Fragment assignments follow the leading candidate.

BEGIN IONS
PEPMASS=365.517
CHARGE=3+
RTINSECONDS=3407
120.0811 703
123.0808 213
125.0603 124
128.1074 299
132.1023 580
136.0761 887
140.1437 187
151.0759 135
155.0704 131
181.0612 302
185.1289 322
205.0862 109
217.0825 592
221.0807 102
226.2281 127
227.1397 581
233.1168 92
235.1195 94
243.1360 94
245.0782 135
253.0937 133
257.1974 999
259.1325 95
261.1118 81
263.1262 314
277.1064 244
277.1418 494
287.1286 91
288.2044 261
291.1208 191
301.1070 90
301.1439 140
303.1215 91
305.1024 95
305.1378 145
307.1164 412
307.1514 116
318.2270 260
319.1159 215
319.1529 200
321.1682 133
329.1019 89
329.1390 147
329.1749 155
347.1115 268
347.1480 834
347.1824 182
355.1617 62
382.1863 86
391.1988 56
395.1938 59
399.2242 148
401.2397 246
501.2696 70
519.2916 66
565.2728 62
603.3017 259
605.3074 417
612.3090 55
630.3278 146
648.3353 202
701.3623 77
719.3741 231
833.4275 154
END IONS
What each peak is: 132.10: y1+, 245.08: b2+, 501.27: b4+, 648.34: b5+, 382.19: b6++, 185.13: y2-H2O+, 355.16: b3-H2O+, 630.33: b5-H2O+, 217.08: a2+, 120.08: immonium F
Call: DEKKFDEAL
How sure: secure
Chemical formula: C48H75N11O18
Monoisotopic mass: 1093.5292 Da
Protein match: ATP-dependent 6-phosphofructokinase, muscle type (PFKM, P08237)
Location: 363-371
Organism: Homo sapiens

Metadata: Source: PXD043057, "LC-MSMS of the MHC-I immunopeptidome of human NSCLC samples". The sample is from Homo sapiens. Sample conditions: material: lung tumor tissue; clinical group: non-small cell lung carcinoma; extract: MHC class I immunoprecipitation (W6/32), eluted peptides. The peptides under study were measured in the absence of a protease digestion step. The mass spectrometer was orbitrap.